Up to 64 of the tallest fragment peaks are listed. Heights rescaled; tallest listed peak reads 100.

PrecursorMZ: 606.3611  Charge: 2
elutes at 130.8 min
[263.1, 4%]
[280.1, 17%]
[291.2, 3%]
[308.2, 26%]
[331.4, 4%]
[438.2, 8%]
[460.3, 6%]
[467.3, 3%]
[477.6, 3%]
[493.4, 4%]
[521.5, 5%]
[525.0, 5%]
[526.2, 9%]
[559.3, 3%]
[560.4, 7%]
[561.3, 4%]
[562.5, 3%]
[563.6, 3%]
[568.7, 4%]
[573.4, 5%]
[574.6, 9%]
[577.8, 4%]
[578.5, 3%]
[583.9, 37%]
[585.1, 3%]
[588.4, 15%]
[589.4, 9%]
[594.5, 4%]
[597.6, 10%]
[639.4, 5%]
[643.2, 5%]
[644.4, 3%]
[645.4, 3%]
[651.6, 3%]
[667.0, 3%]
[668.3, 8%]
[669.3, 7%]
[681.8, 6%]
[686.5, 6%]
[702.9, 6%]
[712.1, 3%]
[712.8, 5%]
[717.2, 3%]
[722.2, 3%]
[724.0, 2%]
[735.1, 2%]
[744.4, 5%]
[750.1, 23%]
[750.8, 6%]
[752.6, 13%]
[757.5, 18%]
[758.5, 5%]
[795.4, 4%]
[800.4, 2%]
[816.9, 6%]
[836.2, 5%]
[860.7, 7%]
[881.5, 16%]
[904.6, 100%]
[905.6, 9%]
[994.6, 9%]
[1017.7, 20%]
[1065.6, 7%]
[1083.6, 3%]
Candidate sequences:
  [Carbamidomethyl]-HLFALLELAK (confidence 0.65)
  H[Carbamidomethyl]LFALLELAK (confidence 0.20)
Species: Staphylococcus aureus; Precursor neutral mass: 1210.708 Da
Fragment ions, taking the likeliest candidate: 331.4: y3+, 460.3: y4+, 573.4: y5+, 686.5: y6+, 757.5: y7+, 904.6: y8+, 1017.7: y9+, 308.2: b2+, 526.2: b4+, 639.4: b5+, 752.6: b6+, 881.5: b7+, 994.6: b8+, 1065.6: b9+, 280.1: a2+, 597.6: precursor-H2O++, 758.5: y7+ isotope, 905.6: y8+ isotope

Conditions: The material is from Staphylococcus aureus subsp. aureus str. Newman. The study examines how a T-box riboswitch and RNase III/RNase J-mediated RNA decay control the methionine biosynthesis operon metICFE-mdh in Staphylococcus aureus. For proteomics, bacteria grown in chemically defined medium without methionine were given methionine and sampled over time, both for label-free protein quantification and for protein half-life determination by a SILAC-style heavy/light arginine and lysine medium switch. Protease: trypsin. The data were collected using CID fragmentation. Low-resolution MS/MS; allow 0.5 m/z on fragment masses.